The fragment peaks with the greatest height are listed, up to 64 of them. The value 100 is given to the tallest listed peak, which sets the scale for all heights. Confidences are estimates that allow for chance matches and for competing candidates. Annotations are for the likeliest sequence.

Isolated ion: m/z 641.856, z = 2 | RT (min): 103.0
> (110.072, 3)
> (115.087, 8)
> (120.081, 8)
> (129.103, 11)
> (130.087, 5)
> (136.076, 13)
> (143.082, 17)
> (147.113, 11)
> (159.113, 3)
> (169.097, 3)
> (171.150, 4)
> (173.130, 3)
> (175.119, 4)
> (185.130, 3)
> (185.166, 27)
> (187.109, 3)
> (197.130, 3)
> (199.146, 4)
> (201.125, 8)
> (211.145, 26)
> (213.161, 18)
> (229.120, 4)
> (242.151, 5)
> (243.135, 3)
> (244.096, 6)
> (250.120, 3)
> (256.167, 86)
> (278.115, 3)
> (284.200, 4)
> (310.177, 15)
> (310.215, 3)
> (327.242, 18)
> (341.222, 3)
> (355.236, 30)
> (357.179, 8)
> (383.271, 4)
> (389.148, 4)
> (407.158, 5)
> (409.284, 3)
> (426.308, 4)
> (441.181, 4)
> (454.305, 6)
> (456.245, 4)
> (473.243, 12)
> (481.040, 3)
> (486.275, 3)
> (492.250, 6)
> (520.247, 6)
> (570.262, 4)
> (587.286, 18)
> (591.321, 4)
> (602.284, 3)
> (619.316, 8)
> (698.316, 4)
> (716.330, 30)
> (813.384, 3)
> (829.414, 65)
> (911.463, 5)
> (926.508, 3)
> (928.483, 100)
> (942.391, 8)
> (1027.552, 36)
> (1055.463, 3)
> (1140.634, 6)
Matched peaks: 147.113: y(1) +K, 310.177: y(2) +Y, 473.243: y(3) +Y, 587.286: y(4) +N, 716.330: y(5) +E, 829.414: y(6) +L, 928.483: y(7) +V, 1027.552: y(8) +V, 1140.634: y(9) +L, 143.082: b(2) +AA, 256.167: b(3) +L, 355.236: b(4) +V, 454.305: b(5) +V, 129.103: y(1)-H2O, 130.087: y(1)-NH3, 570.262: y(4)-NH3, 698.316: y(5)-H2O, 911.463: y(7)-NH3, 115.087: a(2), 327.242: a(4), 426.308: a(5), 171.150: internal-VV-CO, 185.130: internal-AL, 185.166: internal-LV-CO, 199.146: internal-VV, 213.161: internal-LV, 243.135: internal-LE, 244.096: internal-EN, 250.120: internal-NY-CO, 278.115: internal-NY, 284.200: internal-ALV, 357.179: internal-LEN, 383.271: internal-ALVV, 389.148: internal-ENY-H2O, 407.158: internal-ENY, 441.181: internal-NYY, 456.245: internal-VLEN, 520.247: internal-LENY, 136.076: Imm-Y
Assignment: AALVVLENYYK, 99%
Modified residues: none; Molecular formula: C61H95N13O17; Calculated mass: 1281.6969 Da; Bonds covered: 9 of 10; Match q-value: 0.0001; Stretches of unproven order: none

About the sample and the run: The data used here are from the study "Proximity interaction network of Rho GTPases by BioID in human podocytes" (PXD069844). Sampled organism(s): Homo sapiens. Sample conditions: material: immortalized podocytes, streptavidin pulldown; treatment: BioID bait Cdc42; genotype: wild type. Proteins were cut into peptides with trypsin. Instrument of acquisition: Orbitrap Fusion.